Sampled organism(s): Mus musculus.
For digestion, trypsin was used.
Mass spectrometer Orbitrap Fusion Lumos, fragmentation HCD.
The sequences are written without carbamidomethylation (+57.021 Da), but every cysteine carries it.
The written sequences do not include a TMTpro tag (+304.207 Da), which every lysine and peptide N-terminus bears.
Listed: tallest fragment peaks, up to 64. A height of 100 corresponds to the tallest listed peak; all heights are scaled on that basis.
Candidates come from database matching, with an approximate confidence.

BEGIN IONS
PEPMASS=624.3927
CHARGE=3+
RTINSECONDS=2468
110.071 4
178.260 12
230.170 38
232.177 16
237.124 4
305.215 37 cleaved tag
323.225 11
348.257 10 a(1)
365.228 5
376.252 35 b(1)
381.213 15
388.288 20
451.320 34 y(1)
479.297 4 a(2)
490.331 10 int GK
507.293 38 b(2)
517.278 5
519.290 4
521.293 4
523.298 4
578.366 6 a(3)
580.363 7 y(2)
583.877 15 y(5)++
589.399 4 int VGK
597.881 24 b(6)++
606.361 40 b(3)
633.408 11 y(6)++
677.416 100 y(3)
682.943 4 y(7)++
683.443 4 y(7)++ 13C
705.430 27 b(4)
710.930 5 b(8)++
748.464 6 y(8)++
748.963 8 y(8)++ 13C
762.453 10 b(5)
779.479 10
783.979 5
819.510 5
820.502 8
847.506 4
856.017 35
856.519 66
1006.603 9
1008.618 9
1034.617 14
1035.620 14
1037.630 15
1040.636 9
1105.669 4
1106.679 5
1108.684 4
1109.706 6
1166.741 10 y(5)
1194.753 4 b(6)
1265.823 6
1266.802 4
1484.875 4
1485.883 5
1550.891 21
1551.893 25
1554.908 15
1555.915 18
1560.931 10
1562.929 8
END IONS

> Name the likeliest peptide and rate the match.
AMVVGKPEK
Confidence: confident
Alternative assignments: none

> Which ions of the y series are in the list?
y1, y2, y3, y5, y6, y7 and y8.

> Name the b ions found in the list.
b1, b2, b3, b4, b5, b6 and b8.